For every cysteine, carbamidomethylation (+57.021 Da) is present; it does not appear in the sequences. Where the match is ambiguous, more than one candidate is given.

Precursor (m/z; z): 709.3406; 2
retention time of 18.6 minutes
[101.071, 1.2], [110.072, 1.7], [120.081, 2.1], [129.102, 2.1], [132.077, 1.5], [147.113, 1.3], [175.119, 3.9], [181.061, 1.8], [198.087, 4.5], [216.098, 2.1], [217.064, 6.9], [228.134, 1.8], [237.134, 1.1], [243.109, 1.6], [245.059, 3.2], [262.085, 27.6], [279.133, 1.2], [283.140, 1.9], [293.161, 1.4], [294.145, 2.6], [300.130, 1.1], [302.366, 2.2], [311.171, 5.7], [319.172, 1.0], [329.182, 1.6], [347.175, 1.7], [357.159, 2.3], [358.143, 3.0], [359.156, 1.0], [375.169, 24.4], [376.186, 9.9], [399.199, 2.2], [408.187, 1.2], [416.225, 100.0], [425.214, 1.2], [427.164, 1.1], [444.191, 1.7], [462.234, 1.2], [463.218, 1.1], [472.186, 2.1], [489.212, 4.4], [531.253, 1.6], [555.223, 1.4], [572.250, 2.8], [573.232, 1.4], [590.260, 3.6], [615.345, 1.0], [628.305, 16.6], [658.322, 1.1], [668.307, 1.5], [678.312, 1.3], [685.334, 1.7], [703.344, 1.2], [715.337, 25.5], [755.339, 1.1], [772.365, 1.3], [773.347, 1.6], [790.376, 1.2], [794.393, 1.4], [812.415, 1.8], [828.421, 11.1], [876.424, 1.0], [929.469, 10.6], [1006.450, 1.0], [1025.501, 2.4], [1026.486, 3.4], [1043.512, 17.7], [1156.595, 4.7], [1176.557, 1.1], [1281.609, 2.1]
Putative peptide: M(+15.99)NLNTLSPDPGSR
Conf.: very high, 99%
Molecular formula: C57H96N18O22S
Calculated monoisotopic mass: 1416.6667 Da
Mass error: -0.1 ppm
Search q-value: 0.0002
Organism: Legionella pneumophila
Measured neutral mass: 1416.667 Da
Order not shown by the fragments: M1-N2, G11-S12
Annotated peaks:
mz,ion
416.225,y_4
262.085,b_2
715.337,y_7
375.169,b_3
1043.512,y_10
628.305,y_6
828.421,y_8
929.469,y_9
311.171,b_3-CH4SO
1156.595,y_11
198.087,b_2-CH4SO
489.212,b_4
175.119,y_1
590.260,b_5
1026.486,y_10-NH3
245.059,b_2-NH3
358.143,b_3-NH3
572.250,b_5-H2O
1025.501,y_10-H2O
357.159,b_3-H2O
399.199,y_4-NH3
472.186,b_4-NH3
216.098,NT internal
228.134,NL internal
685.334,b_6-H2O
347.175,a_3
329.182,LNT internal
531.253,y_5
773.347,b_7-NH3
573.232,b_5-NH3
772.365,b_7-H2O
703.344,b_6
425.214,b_4-CH4SO
790.376,b_7
319.172,y_3

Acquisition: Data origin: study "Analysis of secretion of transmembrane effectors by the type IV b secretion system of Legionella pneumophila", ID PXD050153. The sample material stems from Legionella pneumophila. Digestion protease: trypsin. Mass spectrometer Q Exactive, fragmentation HCD.